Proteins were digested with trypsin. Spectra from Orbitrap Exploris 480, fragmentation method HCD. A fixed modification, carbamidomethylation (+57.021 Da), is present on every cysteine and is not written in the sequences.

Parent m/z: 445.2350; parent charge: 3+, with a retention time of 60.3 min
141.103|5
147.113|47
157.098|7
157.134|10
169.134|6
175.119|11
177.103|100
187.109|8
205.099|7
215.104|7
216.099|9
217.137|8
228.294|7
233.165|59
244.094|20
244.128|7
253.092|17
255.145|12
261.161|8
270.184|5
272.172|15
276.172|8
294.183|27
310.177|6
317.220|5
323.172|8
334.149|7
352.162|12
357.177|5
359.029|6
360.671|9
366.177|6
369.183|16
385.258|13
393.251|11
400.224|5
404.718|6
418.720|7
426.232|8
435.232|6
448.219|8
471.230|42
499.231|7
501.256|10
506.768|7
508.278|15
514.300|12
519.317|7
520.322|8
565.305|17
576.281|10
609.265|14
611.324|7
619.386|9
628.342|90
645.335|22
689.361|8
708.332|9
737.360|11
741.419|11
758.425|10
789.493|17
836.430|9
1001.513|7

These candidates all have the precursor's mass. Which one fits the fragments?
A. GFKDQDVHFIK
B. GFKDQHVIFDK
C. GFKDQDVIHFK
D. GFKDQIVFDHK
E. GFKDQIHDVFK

The answer is E.

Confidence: 99%
Explained peaks:
a2	177.103
y1	147.113
b8^2+	471.230
y2	294.183
y5	645.335
y9^2+	565.305
y4	508.278
internal HDV	352.162
y3	393.251
b5	576.281
y6	758.425
y8^2+	501.256
b4-17^2+	216.099
b6	689.361
y5^2+	323.172
y10^3+	426.232
b4	448.219
y2-18	276.172
b2	205.099
internal HDVF	499.231
y8	1001.513
y7-17^2+	435.232
internal IHD	366.177
internal DQI	357.177